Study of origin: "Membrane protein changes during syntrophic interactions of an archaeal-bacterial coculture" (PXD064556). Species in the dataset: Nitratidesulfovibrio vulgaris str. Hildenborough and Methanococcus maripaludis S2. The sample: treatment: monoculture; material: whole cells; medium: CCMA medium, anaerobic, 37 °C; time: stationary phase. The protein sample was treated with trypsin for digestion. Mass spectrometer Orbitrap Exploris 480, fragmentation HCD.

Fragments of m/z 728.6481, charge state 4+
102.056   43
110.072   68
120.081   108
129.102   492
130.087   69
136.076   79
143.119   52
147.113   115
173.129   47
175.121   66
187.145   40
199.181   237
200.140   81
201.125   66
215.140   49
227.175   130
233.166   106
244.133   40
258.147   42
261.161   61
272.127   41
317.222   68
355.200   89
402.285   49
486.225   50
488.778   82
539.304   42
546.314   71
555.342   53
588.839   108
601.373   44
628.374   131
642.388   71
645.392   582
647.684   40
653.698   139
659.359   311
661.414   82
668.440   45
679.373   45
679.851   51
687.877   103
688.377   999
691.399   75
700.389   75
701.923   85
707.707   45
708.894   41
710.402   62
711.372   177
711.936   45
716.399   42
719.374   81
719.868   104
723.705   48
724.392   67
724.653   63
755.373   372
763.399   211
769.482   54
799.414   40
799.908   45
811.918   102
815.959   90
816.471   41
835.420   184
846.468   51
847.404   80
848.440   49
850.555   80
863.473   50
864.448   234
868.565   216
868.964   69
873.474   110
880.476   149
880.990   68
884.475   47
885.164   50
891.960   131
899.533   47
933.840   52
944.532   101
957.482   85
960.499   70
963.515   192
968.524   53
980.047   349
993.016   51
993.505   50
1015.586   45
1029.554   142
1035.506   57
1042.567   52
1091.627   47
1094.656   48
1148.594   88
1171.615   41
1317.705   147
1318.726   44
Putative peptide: IFDKKSEKTVIIPMDHGVSSGPLDGIK (0.50); else IFDKKSEKTVIIPMDHGVSSGPLDGLK (0.50)
The I/L forms fit the peaks equally well.
Precursor neutral mass: 2910.563 Da
Identified fragments for the first candidate:
102.06: imm(E)
110.07: imm(H)
120.08: imm(F)
129.10: y1-H2O
130.09: y1-NH3
147.11: y1
233.17: a2
244.13: b4-NH3^2+
261.16: b2
317.22: y3
355.20: internal-SGPL
488.78: b8^2+
539.30: b9^2+
588.84: b10^2+
642.39: y6
701.92: b12^2+
724.39: prec-NH3^4+
755.37: y15^2+
811.92: y16^2+
815.96: b14^2+
848.44: b7
873.47: y9
884.48: y25^3+
968.52: y19^2+
1029.55: y11
1148.59: y12-H2O
1317.71: b25-H2O^2+
Probably co-isolated: LIAKELTVPEKVTPYNIEK [z=3] - b2 227.18, b6 668.44, y6 763.40, b7 769.48, y7 864.45, y8 963.52, b10 1094.66